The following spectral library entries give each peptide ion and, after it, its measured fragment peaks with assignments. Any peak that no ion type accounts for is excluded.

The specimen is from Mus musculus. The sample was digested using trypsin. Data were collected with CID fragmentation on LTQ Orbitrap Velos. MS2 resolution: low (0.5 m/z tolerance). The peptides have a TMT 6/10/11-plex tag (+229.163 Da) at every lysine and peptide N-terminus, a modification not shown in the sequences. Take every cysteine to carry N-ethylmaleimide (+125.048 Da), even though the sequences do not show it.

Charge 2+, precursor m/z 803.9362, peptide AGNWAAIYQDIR
> (288.2; 999) y2
> (358.3; 52) b2
> (472.3; 97) b3
> (630.4; 102) a4
> (694.4; 117) y5
> (729.4; 311) b5
> (783.3; 61) b6-NH3
> (795.7; 306) precursor-NH3 2+
> (878.4; 102) y7
> (913.5; 351) b7
> (949.5; 118) y8
> (1076.5; 105) b8
> (1319.6; 677) b10
Confidence: 99%

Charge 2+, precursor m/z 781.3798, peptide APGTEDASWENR
> (272.1; 36) y2-NH3
> (273.2; 97) a1
> (301.1; 230) b1
> (556.3; 25) b4
> (631.3; 125) y11 2+
> (657.5; 21) a5
> (685.4; 64) b5
> (691.2; 34) y5
> (745.4; 31) y6-NH3
> (762.3; 577) y6
> (763.3; 174) y6 13C
> (772.5; 174) precursor-H2O 2+
> (800.4; 377) b6
> (801.4; 26) b6 13C
> (859.4; 19) y7-H2O
> (871.4; 35) b7
> (877.3; 116) y7
> (940.5; 37) b8-H2O
> (958.4; 86) b8
> (1006.4; 43) y8
> (1107.4; 33) y9
> (1126.5; 26) b9-H2O
> (1144.4; 37) b9
> (1164.4; 43) y10
> (1243.4; 26) y11-H2O
> (1261.5; 999) y11
> (1262.5; 97) y11 13C
> (1273.5; 188) b10
> (1274.5; 19) b10 13C
> (1387.6; 56) b11
Confidence: 99%